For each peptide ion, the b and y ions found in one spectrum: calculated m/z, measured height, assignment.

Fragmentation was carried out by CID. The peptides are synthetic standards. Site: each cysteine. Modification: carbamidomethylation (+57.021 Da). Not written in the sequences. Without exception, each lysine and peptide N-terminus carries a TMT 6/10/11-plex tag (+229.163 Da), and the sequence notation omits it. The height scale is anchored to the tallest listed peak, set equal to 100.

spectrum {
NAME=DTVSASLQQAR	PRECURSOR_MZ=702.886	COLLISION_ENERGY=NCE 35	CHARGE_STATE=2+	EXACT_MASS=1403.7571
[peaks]
246.156 Th / 3 y2
345.197 Th / 63 b1
374.215 Th / 7 y3
387.217 Th / 10 y7++
446.245 Th / 49 b2
502.273 Th / 13 y4
545.313 Th / 52 b3
615.357 Th / 22 y5
632.345 Th / 41 b4
773.426 Th / 35 y7
790.414 Th / 45 b6
860.458 Th / 100 y8
903.498 Th / 32 b7
959.527 Th / 45 y9
1031.557 Th / 42 b8
1060.575 Th / 89 y10
1159.616 Th / 24 b9
1230.653 Th / 26 b10
}

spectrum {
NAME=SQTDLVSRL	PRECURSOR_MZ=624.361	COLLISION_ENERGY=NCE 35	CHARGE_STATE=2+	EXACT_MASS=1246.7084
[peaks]
288.203 Th / 1 y2
317.202 Th / 4 b1
375.235 Th / 2 y3
445.261 Th / 4 b2
474.303 Th / 14 y4
546.308 Th / 4 b3
558.814 Th / 35 b8++
587.388 Th / 88 y5
661.335 Th / 100 b4
702.414 Th / 4 y6
774.419 Th / 22 b5
803.462 Th / 5 y7
873.488 Th / 24 b6
931.521 Th / 6 y8
960.520 Th / 5 b7
}

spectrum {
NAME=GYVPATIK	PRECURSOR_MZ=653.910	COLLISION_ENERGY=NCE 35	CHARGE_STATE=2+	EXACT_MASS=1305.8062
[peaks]
287.192 Th / 7 b1
376.276 Th / 22 y1
450.255 Th / 45 b2
489.360 Th / 8 y2
549.323 Th / 70 b3
590.407 Th / 9 y3
646.376 Th / 2 b4
661.445 Th / 3 y4
717.413 Th / 4 b5
758.497 Th / 100 y5
818.461 Th / 7 b6
857.566 Th / 13 y6
931.545 Th / 6 b7
1020.629 Th / 3 y7
}

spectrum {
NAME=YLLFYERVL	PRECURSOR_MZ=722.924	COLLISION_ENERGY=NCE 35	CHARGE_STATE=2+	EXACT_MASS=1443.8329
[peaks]
387.271 Th / 17 y3
393.234 Th / 21 b1
506.318 Th / 25 b2
516.314 Th / 3 y4
607.842 Th / 100 b7++
619.402 Th / 30 b3
657.376 Th / 17 b8++
679.377 Th / 11 y5
766.470 Th / 31 b4
826.446 Th / 25 y6
929.533 Th / 18 b5
939.530 Th / 25 y7
1052.614 Th / 28 y8
1058.576 Th / 23 b6
}

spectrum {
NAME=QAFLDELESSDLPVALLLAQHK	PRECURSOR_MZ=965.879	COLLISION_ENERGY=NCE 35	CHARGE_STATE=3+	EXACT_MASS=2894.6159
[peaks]
356.719 Th / 4 y4++
358.229 Th / 8 b1
376.276 Th / 36 y1
413.261 Th / 5 y5++
429.266 Th / 8 b2
469.803 Th / 6 y6++
513.335 Th / 60 y2
526.345 Th / 7 y7++
561.863 Th / 6 y8++
576.334 Th / 19 b3
611.398 Th / 3 y9++
641.393 Th / 33 y3
659.924 Th / 41 y10++
689.418 Th / 30 b4
712.430 Th / 90 y4
716.466 Th / 30 y11++
773.980 Th / 4 y12++
804.445 Th / 44 b5
817.496 Th / 6 y13++
825.514 Th / 76 y5
861.012 Th / 11 y14++
925.533 Th / 13 y15++
933.488 Th / 78 b6
938.598 Th / 51 y6
982.075 Th / 4 y16++
1046.572 Th / 65 b7
1051.682 Th / 29 y7
1104.110 Th / 10 y18++
1122.720 Th / 22 y8
1160.652 Th / 8 y19++
1175.615 Th / 46 b8
1221.788 Th / 7 y9
1234.186 Th / 8 y20++
1260.681 Th / 31 b21++
1262.647 Th / 10 b9
1269.704 Th / 19 y21++
1318.841 Th / 73 y10
1349.679 Th / 4 b10
1431.925 Th / 4 y11
1464.706 Th / 38 b11
1546.952 Th / 3 y12
1577.790 Th / 100 b12
1721.016 Th / 1 y14
1773.911 Th / 8 b14
1844.948 Th / 5 b15
1958.032 Th / 4 b16
}

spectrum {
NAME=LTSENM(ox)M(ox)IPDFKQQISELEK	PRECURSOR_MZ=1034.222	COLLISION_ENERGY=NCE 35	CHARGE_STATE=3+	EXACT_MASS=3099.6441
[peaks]
376.276 Th / 1 y1
618.402 Th / 2 y3
660.377 Th / 1 b4
774.419 Th / 1 b5
780.972 Th / 1 y9++
834.477 Th / 3 y5
854.506 Th / 13 y10++
947.561 Th / 2 y6
949.494 Th / 2 b12++
960.546 Th / 9 y12++
1013.523 Th / 100 b13++
1017.088 Th / 1 y13++
1134.094 Th / 2 b15++
1181.574 Th / 2 b8
1203.678 Th / 1 y8
1221.145 Th / 1 y16++
1242.132 Th / 1 b17++
1298.674 Th / 1 b18++
1329.182 Th / 3 y18++
1363.195 Th / 2 b19++
1379.706 Th / 1 y19++
1393.654 Th / 2 b10
}

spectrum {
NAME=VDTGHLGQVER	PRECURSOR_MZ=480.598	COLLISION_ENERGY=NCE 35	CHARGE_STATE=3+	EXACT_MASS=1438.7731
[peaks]
175.119 Th / 5 y1
304.162 Th / 2 y2
329.239 Th / 1 b1
351.201 Th / 2 y6++
370.200 Th / 100 b5++
403.230 Th / 5 y3
419.730 Th / 12 y7++
426.742 Th / 27 b6++
444.266 Th / 50 b2
448.241 Th / 2 y8++
455.253 Th / 10 b7++
498.765 Th / 33 y9++
519.282 Th / 9 b8++
531.289 Th / 8 y4
545.313 Th / 2 b3
568.817 Th / 4 b9++
588.310 Th / 85 y5
602.335 Th / 35 b4
633.338 Th / 14 b10++
701.394 Th / 44 y6
739.394 Th / 13 b5
}

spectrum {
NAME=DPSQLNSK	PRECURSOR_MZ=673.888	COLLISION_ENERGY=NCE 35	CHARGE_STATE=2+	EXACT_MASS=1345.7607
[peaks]
345.197 Th / 59 b1
345.721 Th / 4 y4++
376.276 Th / 14 y1
463.308 Th / 13 y2
501.793 Th / 9 y7++
529.282 Th / 4 b3
577.351 Th / 14 y3
657.341 Th / 14 b4
690.435 Th / 13 y4
770.425 Th / 8 b5
818.493 Th / 4 y5
884.468 Th / 6 b6
905.525 Th / 2 y6
971.500 Th / 6 b7
1002.578 Th / 100 y7
}

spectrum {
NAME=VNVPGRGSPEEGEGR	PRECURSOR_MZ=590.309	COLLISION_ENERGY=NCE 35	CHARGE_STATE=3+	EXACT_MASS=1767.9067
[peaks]
232.140 Th / 43 y2
329.239 Th / 9 b1
387.175 Th / 9 y7++
418.204 Th / 38 y4
426.766 Th / 30 b6++
443.282 Th / 12 b2
455.277 Th / 1 b7++
498.793 Th / 14 b8++
537.252 Th / 4 y10++
542.350 Th / 39 b3
547.247 Th / 28 y5
565.763 Th / 7 y11++
611.841 Th / 59 b10++
614.289 Th / 12 y12++
663.823 Th / 7 y13++
676.290 Th / 83 y6
696.424 Th / 6 b5
704.873 Th / 19 b12++
720.845 Th / 30 y14++
769.394 Th / 100 b13++
773.342 Th / 23 y7
797.905 Th / 20 b14++
860.374 Th / 4 y8
917.396 Th / 20 y9
996.579 Th / 3 b8
}

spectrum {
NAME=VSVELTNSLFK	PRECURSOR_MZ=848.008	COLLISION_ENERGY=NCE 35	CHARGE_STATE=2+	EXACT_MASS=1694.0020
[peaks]
329.239 Th / 37 b1
376.276 Th / 46 y1
416.271 Th / 40 b2
469.779 Th / 2 y6++
515.339 Th / 33 b3
523.344 Th / 59 y2
590.842 Th / 1 y8++
636.428 Th / 27 y3
640.377 Th / 2 y9++
644.382 Th / 100 b4
723.460 Th / 40 y4
757.466 Th / 58 b5
837.503 Th / 20 y5
858.513 Th / 21 b6
938.551 Th / 73 y6
972.556 Th / 24 b7
1051.635 Th / 67 y7
1059.588 Th / 23 b8
1172.672 Th / 23 b9
1180.677 Th / 60 y8
1279.746 Th / 21 y9
1319.741 Th / 31 b10
1366.778 Th / 83 y10
}

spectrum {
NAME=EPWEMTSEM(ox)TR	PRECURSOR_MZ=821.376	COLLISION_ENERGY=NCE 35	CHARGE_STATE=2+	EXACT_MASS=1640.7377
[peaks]
359.213 Th / 67 b1
771.387 Th / 50 b4
871.365 Th / 17 y7
1219.550 Th / 100 b8
1283.539 Th / 83 y10
}